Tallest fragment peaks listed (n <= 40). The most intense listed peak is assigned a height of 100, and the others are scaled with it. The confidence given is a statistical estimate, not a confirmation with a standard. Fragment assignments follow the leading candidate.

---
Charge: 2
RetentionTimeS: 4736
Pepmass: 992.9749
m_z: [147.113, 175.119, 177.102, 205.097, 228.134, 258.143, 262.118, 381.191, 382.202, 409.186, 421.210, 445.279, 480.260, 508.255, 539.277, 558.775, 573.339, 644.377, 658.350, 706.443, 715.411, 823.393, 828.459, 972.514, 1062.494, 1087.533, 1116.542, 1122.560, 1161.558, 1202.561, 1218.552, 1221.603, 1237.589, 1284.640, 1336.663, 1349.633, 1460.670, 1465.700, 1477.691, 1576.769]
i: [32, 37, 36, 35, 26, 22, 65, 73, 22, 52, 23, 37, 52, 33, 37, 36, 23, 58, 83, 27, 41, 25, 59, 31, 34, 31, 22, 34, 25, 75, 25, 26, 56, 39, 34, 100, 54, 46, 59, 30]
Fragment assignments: 147.113 is y1 +K, 445.279 is y4 +NAI, 573.339 is y5 +Q, 644.377 is y6 +A, 715.411 is y7 +A, 972.514 is y9 +EQ, 1087.533 is y10 +D, 1202.561 is y11 +D, 1349.633 is y12 +F, 1477.691 is y13 +Q, 1576.769 is y14 +V, 205.097 is b2 +GF, 262.118 is b3 +G, 409.186 is b4 +F, 508.255 is b5 +V, 1460.670 is y13-NH3, 177.102 is a2, 381.191 is a4, 480.260 is a5, 228.134 is VQ internal
Call: GFGFVQFDDEQAAQNAIK (prob. 99%)
PTMs: none | Theoretical neutral mass: 1983.9327 Da | Precursor mass error: +1.3 ppm | Cleavages seen: 13 of 17 | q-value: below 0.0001

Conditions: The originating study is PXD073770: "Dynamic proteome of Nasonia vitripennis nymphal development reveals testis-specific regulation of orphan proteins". Sample organism: Nasonia vitripennis. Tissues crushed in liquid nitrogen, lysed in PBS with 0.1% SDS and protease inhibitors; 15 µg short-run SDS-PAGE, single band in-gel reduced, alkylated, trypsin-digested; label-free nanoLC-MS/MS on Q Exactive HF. Peptides were produced with trypsin as the protease. Spectrometer: Q Exactive HF.